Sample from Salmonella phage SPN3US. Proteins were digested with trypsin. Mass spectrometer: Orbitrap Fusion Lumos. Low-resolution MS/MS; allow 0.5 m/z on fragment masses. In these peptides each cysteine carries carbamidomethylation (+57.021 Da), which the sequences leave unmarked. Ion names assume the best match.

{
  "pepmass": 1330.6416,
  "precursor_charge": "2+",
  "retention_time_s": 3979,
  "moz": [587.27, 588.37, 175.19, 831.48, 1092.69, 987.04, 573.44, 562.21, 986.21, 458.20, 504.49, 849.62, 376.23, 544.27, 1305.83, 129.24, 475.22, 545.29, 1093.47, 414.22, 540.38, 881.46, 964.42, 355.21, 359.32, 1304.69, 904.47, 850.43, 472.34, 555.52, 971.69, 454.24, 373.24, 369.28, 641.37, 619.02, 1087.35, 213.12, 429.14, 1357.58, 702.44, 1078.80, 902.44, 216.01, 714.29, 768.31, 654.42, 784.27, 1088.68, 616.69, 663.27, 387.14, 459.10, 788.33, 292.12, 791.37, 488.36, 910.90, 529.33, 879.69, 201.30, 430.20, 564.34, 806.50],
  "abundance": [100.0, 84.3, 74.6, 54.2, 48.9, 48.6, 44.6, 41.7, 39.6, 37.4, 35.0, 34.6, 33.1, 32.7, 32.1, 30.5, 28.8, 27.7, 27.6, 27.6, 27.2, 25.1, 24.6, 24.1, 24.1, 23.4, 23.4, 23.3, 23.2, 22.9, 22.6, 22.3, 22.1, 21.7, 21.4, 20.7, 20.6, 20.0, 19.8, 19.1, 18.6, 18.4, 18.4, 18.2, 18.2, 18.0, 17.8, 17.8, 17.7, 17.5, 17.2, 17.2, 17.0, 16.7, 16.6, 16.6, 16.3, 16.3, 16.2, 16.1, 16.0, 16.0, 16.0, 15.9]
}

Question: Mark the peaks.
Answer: 175.19 (y1+), 458.20 (y4+), 587.27 (y5+), 702.44 (y6+), 849.62 (y7+), 964.42 (y8+), 1092.69 (y9+), 1304.69 (y11+), 986.21 (y16++), 1087.35 (y18++), 373.24 (b4+), 488.36 (b5+), 902.44 (b9+), 831.48 (y7-H2O+), 355.21 (b4-H2O+), 850.43 (y7+ iso1)

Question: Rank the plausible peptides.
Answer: VSVSDTTPDYKYPDKDFDEGLLR
Match probability: 0.99
Close rivals: nothing close